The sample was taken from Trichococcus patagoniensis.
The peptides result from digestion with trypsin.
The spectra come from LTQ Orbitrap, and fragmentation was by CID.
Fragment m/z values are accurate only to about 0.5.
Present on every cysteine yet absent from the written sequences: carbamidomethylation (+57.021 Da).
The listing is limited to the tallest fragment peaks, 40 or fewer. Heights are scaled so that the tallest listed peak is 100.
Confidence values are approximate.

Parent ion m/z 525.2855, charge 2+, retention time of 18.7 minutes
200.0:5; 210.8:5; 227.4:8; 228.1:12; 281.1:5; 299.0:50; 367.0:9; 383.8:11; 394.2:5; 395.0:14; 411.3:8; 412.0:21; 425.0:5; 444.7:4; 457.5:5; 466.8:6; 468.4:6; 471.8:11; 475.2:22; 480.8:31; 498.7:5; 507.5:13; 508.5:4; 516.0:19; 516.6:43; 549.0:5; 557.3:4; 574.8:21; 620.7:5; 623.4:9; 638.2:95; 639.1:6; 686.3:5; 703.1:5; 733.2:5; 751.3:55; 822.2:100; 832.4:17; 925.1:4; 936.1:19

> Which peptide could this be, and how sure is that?
INALYKEQA
Certainty: 99%

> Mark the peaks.
210.8 b2-NH3; 228.1 b2; 281.1 b3-H2O; 299.0 b3; 394.2 b4-H2O; 395.0 b4-NH3; 412.0 b4; 475.2 y4; 480.8 b8 2+; 516.6 parent-H2O 2+; 557.3 b5-H2O; 638.2 y5; 639.1 y5 13C; 686.3 b6-NH3; 703.1 b6; 733.2 y6-H2O; 751.3 y6; 822.2 y7; 832.4 b7; 936.1 y8